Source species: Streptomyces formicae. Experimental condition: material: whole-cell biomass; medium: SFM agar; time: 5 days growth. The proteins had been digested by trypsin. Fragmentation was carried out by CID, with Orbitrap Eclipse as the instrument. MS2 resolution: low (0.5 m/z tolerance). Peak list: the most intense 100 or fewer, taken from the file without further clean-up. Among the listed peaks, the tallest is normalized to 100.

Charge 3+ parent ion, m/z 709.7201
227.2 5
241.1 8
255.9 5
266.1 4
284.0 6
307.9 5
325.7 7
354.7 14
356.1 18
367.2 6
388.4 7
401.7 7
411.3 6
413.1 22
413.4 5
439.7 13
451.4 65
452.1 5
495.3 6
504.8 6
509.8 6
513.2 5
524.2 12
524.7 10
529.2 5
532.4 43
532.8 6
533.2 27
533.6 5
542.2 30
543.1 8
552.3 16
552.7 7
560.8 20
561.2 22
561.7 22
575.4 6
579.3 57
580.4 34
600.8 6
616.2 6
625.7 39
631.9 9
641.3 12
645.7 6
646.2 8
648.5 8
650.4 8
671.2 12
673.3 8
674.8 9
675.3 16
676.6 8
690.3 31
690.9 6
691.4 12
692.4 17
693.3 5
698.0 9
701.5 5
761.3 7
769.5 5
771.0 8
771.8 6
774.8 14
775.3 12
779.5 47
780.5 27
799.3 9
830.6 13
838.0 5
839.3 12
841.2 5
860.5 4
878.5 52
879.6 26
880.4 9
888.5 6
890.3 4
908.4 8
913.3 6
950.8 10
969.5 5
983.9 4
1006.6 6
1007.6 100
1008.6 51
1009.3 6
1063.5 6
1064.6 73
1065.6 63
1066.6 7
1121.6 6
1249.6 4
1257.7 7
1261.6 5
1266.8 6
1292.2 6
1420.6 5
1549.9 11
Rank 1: [TMTpro]-VFVEVEGPEEEQK[TMTpro] (99%)
Elemental formula: C83[13C]14H153N17[15N]4O31
Precursor mass error: -0.4 ppm
Bond coverage: 9 of 12
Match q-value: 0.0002
Taxon: Streptomyces formicae
Measured neutral mass: 2126.138 Da
Labelled peaks: y1 = 451.4, y2 = 579.3, y3++ = 354.7, y6 = 1063.5, y6++ = 532.4, y7++ = 561.2, y8 = 1249.6, y8++ = 625.7, y9++ = 675.3, b3 = 650.4, b4 = 779.5, b5 = 878.5, b6 = 1007.6, b7 = 1064.6, b9++ = 646.2, b11++ = 774.8, b12++ = 839.3, b5-H2O = 860.5, b6-H2O++ = 495.3, b4 M+1 = 780.5, b5 M+1 = 879.6, b6 M+1 = 1008.6, b7 M+1 = 1065.6